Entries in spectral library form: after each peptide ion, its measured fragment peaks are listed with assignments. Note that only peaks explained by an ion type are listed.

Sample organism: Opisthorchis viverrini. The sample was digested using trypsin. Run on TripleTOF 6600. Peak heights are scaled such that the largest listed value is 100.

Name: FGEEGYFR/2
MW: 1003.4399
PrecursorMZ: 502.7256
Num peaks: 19
102.055 12 imm E
120.080 100 imm F
175.120 10 y1
177.101 21 a2
205.096 32 b2
316.111 12 GEE internal
322.193 25 y2
334.136 21 b3
373.134 5 GEEG internal
445.173 5 b4-H2O
463.190 7 b4
520.206 6 b5
542.263 61 y4
653.294 8 y5-H2O
671.305 67 y5
782.355 9 y6-H2O
800.352 38 y6
839.356 16 y7-H2O
857.386 75 y7
ID confidence: very strong, 99%

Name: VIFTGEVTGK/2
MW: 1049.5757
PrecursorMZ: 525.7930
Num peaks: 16
120.080 6 imm F
185.164 81 a2
204.131 4 y2
213.158 44 b2
305.182 9 y3
360.224 4 b3
404.254 4 y4
435.188 3 FTGE internal
461.275 6 b4
533.295 3 y5
590.317 20 y6
691.361 29 y7
820.413 4 y8-H2O
838.430 100 y8
933.501 5 y9-H2O
951.497 15 y9
ID confidence: very strong, 99%